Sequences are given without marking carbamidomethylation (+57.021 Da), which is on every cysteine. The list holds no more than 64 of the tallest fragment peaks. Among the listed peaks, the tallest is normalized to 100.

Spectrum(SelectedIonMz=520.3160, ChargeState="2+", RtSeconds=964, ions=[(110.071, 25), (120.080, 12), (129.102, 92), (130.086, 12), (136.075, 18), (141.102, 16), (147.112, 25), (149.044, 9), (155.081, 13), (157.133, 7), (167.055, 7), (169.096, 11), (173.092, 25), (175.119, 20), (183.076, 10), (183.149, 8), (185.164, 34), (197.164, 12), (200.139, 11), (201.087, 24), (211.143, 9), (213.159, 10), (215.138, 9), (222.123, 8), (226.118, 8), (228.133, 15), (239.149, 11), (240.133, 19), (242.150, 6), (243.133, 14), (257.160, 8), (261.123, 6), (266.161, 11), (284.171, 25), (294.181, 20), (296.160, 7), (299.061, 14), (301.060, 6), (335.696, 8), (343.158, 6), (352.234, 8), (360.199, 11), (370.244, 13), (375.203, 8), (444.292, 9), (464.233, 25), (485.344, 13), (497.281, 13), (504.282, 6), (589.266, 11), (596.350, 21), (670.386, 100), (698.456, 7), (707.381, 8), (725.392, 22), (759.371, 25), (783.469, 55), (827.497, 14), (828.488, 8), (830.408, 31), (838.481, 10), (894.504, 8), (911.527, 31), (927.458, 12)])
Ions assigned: y1+ at 175.119, y4+ at 444.292, y6+ at 670.386, y6++ at 335.696, y7+ at 783.469, y8+ at 911.527, b2+ at 257.160, b3+ at 370.244, y8-NH3+ at 894.504, b2-H2O+ at 239.149, b2-NH3+ at 240.133, b3-H2O+ at 352.234
Proposed peptides:
* KQLPEVVAR, secure
Matched intensity: 27%
Bonds covered: 5 of 8
Measured neutral mass: 1038.617 Da
Likely interfering peptide: IPAGINDGQR (2+), giving b2+ at 211.143, y3+ at 360.199, y5+ at 589.266, y7+ at 759.371, y8+ at 830.408, y9+ at 927.458

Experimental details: Proteins were digested with trypsin. Run on Orbitrap Exploris 480, fragmented with HCD.